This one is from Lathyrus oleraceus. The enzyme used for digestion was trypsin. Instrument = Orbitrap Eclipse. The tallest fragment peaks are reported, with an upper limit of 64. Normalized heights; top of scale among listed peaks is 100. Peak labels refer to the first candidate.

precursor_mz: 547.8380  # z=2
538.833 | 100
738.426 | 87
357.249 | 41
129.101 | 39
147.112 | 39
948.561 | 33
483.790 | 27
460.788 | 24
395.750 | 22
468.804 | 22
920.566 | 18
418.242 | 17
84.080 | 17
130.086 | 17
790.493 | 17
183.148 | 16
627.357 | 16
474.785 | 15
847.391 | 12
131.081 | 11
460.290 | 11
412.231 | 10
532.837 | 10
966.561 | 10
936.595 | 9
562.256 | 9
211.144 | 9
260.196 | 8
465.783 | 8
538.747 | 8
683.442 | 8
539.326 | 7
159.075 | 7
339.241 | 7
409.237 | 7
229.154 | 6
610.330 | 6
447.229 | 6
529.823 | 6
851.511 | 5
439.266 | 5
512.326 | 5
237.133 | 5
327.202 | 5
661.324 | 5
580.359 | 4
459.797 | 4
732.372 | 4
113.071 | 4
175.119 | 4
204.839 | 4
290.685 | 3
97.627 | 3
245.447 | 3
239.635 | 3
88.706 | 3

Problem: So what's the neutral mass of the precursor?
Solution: 1093.661 Da = 2 × (m/z − 1.00728).

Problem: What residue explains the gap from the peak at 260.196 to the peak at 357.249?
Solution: The gap amounts to 97.053; the matching residue is proline (P) at residue mass 97.053.

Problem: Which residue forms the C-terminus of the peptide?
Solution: K (lysine).

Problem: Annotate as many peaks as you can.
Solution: 147.112 (y1) | 260.196 (y2) | 357.249 (y3) | 683.442 (y6) | 936.595 (y8) | 468.804 (y8^2) | 159.075 (b2) | 412.231 (b4) | 610.330 (b6) | 738.426 (b7) | 418.242 (b8^2) | 948.561 (b9) | 474.785 (b9^2) | 129.101 (y1-H2O) | 130.086 (y1-NH3) | 339.241 (y3-H2O) | 459.797 (y8-H2O^2) | 460.290 (y8-NH3^2) | 409.237 (b8-H2O^2) | 465.783 (b9-H2O^2) | 131.081 (a2) | 920.566 (a9) | 538.833 (precursor-H2O^2) | 539.326 (precursor-NH3^2) | 183.148 (int(PL-CO)) | 211.144 (int(PL)) | 327.202 (int(PTK)) | 580.359 (int(PRPTK)) | 84.080 (imm K-NH3)

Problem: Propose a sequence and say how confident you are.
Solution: ASPRPTKPLK
Confidence: very strong
Looks chimeric with: TM[Oxidation]DAVDASGGR [z=2] - 175.119 (y1) | 447.229 (y5) | 562.256 (y6) | 661.324 (y7) | 847.391 (y9)